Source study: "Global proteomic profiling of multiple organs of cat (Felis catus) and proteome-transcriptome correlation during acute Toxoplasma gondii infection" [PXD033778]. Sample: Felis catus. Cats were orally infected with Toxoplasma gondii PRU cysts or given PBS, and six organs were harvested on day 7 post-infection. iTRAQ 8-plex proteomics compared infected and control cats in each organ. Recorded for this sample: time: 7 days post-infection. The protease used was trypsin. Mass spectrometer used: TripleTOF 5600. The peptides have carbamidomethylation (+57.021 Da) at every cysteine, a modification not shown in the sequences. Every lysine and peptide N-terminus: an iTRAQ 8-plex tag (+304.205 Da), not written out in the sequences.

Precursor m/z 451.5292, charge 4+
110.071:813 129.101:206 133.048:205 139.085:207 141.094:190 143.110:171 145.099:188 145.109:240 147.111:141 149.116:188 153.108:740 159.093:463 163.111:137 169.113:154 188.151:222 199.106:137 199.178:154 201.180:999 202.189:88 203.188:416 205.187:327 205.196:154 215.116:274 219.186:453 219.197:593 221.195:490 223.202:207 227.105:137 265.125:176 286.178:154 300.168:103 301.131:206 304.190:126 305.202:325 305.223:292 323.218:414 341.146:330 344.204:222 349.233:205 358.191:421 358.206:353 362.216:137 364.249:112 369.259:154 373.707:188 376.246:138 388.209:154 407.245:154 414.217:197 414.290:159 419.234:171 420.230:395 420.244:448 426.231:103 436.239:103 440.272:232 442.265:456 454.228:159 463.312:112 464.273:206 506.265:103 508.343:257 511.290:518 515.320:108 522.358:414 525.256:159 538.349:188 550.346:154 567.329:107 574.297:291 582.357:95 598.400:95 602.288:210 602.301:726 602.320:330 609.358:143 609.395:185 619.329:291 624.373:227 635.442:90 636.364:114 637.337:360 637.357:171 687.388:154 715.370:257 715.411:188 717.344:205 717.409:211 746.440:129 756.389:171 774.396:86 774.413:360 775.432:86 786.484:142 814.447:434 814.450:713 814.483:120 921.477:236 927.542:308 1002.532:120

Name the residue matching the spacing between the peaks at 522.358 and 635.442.
The gap amounts to 113.084; the matching residue is leucine or isoleucine (L/I) at residue mass 113.084.

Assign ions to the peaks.
522.36: y2+ +AK | 635.44: y3+ +I | 442.27: b1+ +H | 602.30: b2+ +C | 358.19: b3++ +I | 814.45: b4+ +V | 927.54: b5+ +L | 464.27: b5++ | 574.30: a2+ | 687.39: a3+ | 110.07: Imm-H

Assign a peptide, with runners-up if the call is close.
HCIVLLQIAK (confidence 99%)

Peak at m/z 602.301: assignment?
m/z 602.301, ion b2+, the first 2 residues (HC), charge 1+.

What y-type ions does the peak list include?
y2 and y3.

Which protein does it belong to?
Oxysterol-binding protein (OSBPL9, A0ABI7Y012), residues 75 to 84.

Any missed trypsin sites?
Zero.